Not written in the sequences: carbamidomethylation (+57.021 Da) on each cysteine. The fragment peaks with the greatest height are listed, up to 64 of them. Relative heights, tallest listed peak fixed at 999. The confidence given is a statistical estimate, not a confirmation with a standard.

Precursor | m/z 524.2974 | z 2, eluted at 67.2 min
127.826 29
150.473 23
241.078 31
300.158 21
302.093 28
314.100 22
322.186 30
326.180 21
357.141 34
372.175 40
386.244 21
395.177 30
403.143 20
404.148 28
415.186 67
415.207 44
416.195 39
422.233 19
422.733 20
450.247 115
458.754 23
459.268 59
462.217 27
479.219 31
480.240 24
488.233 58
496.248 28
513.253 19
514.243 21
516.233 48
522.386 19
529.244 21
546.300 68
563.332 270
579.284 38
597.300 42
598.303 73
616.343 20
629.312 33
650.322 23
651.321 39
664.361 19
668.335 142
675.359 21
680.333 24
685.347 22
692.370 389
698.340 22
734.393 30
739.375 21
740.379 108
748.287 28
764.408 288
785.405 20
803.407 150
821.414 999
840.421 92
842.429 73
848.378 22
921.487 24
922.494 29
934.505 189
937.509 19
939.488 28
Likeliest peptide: LIEELQFR (almost certain)
PTMs: none
Chemical formula: C48H78N12O14
Precursor mass error: +4.0 ppm
Observed mass: 1046.580 Da
Peak annotations: y2 = 322.19 | y3 = 450.25 | y4 = 563.33 | y5 = 692.37 | y6 = 821.41 | y7 = 934.51 | y4-NH3 = 546.30 | y5-NH3 = 675.36 | y6-H2O = 803.41 | y7-H2O(2+) = 458.75 | IEE internal = 372.18

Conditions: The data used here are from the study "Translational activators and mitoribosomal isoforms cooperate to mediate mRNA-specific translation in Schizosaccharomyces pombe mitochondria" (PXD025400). The biological source of the sample is Schizosaccharomyces pombe 927. Sample details: material: mitochondria; extract: anti-cMyc immunoprecipitate. Digestion of the proteins employed trypsin. Note that the instrument was timsTOF Pro.